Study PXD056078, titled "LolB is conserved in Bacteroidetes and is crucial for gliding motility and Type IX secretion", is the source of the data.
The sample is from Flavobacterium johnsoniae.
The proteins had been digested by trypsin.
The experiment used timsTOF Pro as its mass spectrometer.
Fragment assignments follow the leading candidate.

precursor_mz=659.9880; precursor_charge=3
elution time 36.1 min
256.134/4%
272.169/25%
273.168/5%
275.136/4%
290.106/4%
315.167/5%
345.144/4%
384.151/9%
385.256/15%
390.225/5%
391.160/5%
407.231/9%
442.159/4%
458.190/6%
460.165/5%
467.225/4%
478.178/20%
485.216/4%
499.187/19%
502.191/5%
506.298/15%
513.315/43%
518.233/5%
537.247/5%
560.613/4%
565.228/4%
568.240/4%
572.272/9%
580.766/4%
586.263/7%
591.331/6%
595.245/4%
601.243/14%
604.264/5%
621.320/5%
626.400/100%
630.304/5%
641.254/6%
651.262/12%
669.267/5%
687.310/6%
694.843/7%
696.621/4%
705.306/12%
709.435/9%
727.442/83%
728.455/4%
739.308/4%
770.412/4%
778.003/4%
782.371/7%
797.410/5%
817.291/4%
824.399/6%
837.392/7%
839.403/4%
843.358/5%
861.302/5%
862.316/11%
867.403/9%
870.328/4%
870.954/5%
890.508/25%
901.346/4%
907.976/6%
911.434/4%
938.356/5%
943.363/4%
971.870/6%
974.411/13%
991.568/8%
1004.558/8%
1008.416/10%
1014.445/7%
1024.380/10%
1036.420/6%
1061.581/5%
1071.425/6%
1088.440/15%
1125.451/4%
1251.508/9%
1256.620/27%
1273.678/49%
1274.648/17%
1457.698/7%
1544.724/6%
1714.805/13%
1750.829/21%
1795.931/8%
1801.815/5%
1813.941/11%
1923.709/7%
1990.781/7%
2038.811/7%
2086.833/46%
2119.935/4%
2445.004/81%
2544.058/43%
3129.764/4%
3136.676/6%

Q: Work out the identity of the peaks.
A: y(2) +PR at 272.169; y(3) +L at 385.256; y(4) +Q at 513.315; y(5) +L at 626.400; y(6) +T at 727.442; y(7) +Y at 890.508; y(8) +N at 1004.558; y(9) +G at 1061.581; y(11) +PD at 1273.678; y(12)^2 +D at 694.843; y(16) at 1750.829; b(3) +NIS at 315.167; b(7) at 705.306; b(10) +PDG at 974.411; b(11) +N at 1088.440; b(12) +Y at 1251.508; y(6)-H2O at 709.435; y(11)-NH3 at 1256.620; y(13)-H2O at 1457.698; y(14)-H2O at 1544.724; y(16)-NH3^2 at 867.403; b(6)-H2O at 572.272; b(11)-NH3 at 1071.425; int(PDGN) at 384.151

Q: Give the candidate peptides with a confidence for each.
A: NISTSSDPDGNYTLQLPR (99%)

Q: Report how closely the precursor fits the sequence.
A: Taking 659.9886 as the calculated m/z, the error equals -0.9 ppm.